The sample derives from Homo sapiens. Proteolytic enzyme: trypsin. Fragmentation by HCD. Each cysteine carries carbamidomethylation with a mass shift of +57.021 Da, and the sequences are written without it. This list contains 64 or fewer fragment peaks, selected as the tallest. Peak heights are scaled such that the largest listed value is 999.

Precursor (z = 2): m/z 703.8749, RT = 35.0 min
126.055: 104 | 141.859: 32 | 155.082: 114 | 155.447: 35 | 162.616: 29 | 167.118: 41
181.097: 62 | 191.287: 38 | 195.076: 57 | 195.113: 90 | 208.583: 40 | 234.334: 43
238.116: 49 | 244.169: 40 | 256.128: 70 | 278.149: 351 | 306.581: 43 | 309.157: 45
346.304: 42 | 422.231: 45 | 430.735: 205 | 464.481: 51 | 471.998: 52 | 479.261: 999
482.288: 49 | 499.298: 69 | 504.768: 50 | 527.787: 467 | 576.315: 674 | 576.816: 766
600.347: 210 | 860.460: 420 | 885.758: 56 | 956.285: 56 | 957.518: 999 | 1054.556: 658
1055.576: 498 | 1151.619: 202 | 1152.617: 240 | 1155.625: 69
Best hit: PGTPPPPYTVAPGR
Conf.: confident
Calculated monoisotopic mass: 1405.7354 Da | Mass error: -0.1 ppm | Share of listed intensity explained: 77% | From protein: WW domain-binding protein 1 (WBP1, Q96G27) | Protein positions: 134-147 | Species: Homo sapiens | Precursor neutral mass: 1405.735 Da | Order not fixed by the main ion series: P1-G2, P7-Y8, V10-R14
Fragment annotation:
499.30 → y5
600.35 → y6
860.46 → y8
430.74 → y8++
957.52 → y9
479.26 → y9++
1054.56 → y10
527.79 → y10++
1151.62 → y11
576.32 → y11++
155.08 → b2
256.13 → b3
238.12 → b3-H2O
167.12 → PP-CO internal
195.11 → PP internal
576.82 → y11++ iso1
1152.62 → y11 iso1